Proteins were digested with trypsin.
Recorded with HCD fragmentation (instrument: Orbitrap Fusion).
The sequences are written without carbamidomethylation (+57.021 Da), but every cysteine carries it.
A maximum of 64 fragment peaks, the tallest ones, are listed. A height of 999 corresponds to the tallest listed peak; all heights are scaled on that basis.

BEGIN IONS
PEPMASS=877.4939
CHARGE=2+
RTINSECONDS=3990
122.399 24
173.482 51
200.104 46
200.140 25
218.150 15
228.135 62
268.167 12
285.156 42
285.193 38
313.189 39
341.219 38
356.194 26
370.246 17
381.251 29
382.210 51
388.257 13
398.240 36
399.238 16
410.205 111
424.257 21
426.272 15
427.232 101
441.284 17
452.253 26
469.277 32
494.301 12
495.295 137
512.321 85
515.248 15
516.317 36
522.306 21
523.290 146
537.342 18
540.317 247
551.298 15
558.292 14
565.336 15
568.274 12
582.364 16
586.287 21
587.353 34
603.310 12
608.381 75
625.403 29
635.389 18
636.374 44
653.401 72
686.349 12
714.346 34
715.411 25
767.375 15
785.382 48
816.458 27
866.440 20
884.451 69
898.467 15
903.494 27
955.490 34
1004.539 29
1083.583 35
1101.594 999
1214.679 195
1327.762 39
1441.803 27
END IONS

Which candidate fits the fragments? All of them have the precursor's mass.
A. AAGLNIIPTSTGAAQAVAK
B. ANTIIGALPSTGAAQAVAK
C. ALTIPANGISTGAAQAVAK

A, which is AAGLNIIPTSTGAAQAVAK. b and y ions matched: 19 for A, 8 for B and 8 for C.

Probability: 0.99
Labelled peaks: y2 (218.150); y4 (388.257); y5 (516.317); y6 (587.353); y8 (715.411); y9 (816.458); y10 (903.494); y10++ (452.253); y11 (1004.539); y12 (1101.594); y12++ (551.298); y13 (1214.679); y14 (1327.762); y15 (1441.803); b3 (200.104); b4 (313.189); b5 (427.232); b6 (540.317); b7 (653.401); y2-H2O (200.140); y4-H2O (370.246); y12-H2O (1083.583); b5-NH3 (410.205); b6-H2O (522.306); b6-NH3 (523.290); b7-H2O (635.389); b7-NH3 (636.374); a4 (285.193); a5 (399.238); a6 (512.321); a7 (625.403); internal-LN (228.135); internal-GLN (285.156); internal-LNI (341.219); internal-AGLN (356.194); internal-GLNI (398.240); internal-PTSTGA (515.248)